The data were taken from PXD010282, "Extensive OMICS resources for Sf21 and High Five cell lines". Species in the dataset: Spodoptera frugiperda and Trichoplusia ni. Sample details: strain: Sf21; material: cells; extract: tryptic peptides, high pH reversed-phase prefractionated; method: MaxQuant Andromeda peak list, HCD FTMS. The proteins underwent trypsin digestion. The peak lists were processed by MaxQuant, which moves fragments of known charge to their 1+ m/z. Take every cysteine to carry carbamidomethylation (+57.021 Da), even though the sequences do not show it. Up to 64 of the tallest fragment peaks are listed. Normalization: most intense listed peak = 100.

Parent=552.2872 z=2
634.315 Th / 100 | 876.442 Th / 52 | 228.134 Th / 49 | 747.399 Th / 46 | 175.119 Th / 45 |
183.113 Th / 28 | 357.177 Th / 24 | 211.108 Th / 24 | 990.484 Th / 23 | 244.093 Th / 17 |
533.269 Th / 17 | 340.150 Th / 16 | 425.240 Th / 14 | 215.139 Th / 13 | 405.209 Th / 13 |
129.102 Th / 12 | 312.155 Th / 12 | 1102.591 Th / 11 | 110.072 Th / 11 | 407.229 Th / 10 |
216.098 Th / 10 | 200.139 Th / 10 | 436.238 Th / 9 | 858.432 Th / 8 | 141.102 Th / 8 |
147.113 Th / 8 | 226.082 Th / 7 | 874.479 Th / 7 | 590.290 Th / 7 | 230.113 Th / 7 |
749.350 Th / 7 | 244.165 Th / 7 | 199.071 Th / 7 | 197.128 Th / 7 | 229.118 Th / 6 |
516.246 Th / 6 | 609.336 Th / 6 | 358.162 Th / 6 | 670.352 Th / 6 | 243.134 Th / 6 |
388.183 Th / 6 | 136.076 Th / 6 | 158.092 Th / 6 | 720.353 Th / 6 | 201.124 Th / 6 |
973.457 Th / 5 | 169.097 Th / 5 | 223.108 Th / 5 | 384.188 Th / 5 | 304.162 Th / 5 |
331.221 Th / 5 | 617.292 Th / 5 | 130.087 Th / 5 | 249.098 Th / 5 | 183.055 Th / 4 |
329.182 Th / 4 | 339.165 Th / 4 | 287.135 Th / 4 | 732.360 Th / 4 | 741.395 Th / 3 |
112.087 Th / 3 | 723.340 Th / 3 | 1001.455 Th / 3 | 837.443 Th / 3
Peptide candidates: {"LNEITQTER": 0.99}
Share of listed intensity explained: 68%
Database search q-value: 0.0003
Residues whose order the peaks leave open: none
Peak annotations: 634.315 is y5, 876.442 is y7, 228.134 is b2, 747.399 is y6, 175.119 is y1, 357.177 is b3, 211.108 is b2-NH3, 990.484 is y8, 244.093 is int. NE, 533.269 is y4, 340.150 is b3-NH3, 215.139 is int. IT, 405.209 is y3, 216.098 is int. NE-CO, 200.139 is a2, 858.432 is y7-H2O, 226.082 is int. NE-H2O, 230.113 is int. TQ, 197.128 is int. IT-H2O, 516.246 is y4-NH3, 243.134 is int. EI, 388.183 is y3-NH3, 158.092 is y1-NH3, 973.457 is y8-NH3, 304.162 is y2, 617.292 is y5-NH3, 329.182 is a3, 339.165 is b3-H2O, 287.135 is y2-NH3, 112.087 is imm R-NH3